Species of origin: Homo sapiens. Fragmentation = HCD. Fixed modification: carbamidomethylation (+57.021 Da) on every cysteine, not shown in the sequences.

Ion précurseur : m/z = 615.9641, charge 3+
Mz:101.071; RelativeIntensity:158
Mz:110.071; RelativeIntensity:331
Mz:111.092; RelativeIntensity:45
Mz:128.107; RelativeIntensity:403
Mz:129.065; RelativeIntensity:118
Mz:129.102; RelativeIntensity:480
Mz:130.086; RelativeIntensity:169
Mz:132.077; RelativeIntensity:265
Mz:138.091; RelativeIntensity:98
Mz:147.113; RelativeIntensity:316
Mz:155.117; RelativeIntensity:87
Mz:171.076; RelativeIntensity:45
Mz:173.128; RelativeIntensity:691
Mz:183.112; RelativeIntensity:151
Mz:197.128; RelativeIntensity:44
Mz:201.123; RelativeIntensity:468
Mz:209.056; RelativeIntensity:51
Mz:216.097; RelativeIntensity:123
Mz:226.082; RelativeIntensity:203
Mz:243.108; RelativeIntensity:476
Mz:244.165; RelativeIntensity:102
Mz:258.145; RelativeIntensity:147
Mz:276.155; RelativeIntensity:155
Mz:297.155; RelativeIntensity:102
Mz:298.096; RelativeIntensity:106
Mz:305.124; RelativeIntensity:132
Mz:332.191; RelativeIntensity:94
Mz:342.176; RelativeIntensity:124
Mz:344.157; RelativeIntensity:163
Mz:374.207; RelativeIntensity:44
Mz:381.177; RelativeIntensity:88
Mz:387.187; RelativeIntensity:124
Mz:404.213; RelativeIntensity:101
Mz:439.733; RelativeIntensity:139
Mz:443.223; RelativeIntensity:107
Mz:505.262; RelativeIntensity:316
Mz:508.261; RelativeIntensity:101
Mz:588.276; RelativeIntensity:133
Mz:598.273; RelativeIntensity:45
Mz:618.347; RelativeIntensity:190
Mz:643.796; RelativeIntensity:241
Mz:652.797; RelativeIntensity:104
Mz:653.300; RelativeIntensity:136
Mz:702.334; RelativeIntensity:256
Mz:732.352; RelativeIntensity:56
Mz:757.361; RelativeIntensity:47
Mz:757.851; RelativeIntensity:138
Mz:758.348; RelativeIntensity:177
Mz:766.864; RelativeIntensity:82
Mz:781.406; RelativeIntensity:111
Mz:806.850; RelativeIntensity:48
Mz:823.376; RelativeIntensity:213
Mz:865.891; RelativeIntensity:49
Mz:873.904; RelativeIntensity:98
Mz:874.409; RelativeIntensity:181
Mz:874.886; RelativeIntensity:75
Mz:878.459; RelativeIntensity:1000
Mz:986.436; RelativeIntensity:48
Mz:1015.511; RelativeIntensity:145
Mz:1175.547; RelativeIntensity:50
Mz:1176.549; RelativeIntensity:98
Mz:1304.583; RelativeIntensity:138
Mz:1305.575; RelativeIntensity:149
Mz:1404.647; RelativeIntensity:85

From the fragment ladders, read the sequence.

The precursor m/z of 615.9641 at charge 3+ translates to a neutral mass of 1844.870 Da.

y series, read from the C-terminus, beginning at water plus a proton (19.018):
y1 147.113: +128.095 = K
y2 276.155: +129.042 = E
y3 404.213: +128.058 = Q
y4 505.262: +101.049 = T
y5 618.347: +113.085 = L/I
y6 781.406: +163.059 = Y
y7 878.459: +97.053 = P
y8 1015.511: +137.052 = H
y9 1175.547: +160.036 = C(+57.02)
y10 1304.583: +129.036 = E
From: last y ion; to: whole peptide (MH+); difference: 541.29 = residues not identified by this step

b ions, from the N-terminus, starting at a proton (1.007):
b2 201.123: +200.116 = a gap consistent with L/I + S, or T + V
b4 443.223: +242.100 = a gap consistent with N + Q

From b 443.223, y 1304.583 and the neutral mass: 99.08 = V

That gives (200.116 Da)(242.100 Da)VECHPYLTQEK; these steps do not settle the rest. Leu and Ile weigh the same, so both are written L.

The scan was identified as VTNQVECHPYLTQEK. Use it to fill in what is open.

The gap of 200.116 is VT, calculated 200.116.
The gap of 242.100 is NQ, calculated 242.102.
Peptide mass: 1844.873 Da (calculated).

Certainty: 99%
Assigned peaks: Imm-Q at 101.071; Imm-H at 110.071; y1-H2O at 129.102; y1-NH3 at 130.086; y1 at 147.113; a2 at 173.128; b2-H2O at 183.112; b2 at 201.123; int TN at 216.097; int NQ at 243.108; y2-H2O at 258.145; y2 at 276.155; b3-H2O at 297.155; int CH at 298.096; int NQV at 342.176; int TNQ at 344.157; int PYL at 374.207; y3-NH3 at 387.187; y3 at 404.213; y7++ at 439.733; b4 at 443.223; y4 at 505.262; y8++ at 508.261; y9++ at 588.276; y5 at 618.347; y10-H2O++ at 643.796; y10++ at 652.797; y10++ isotope at 653.300; y11++ at 702.334; int PYLTQE at 732.352; y12-H2O++ at 757.361; y12-NH3++ at 757.851; y12-NH3++ isotope at 758.348; y6 at 781.406; y13++ at 823.376; y14++ at 873.904; y14++ isotope at 874.409; y7 at 878.459; y8 at 1015.511; y9 at 1175.547; y10 at 1304.583; y10 isotope at 1305.575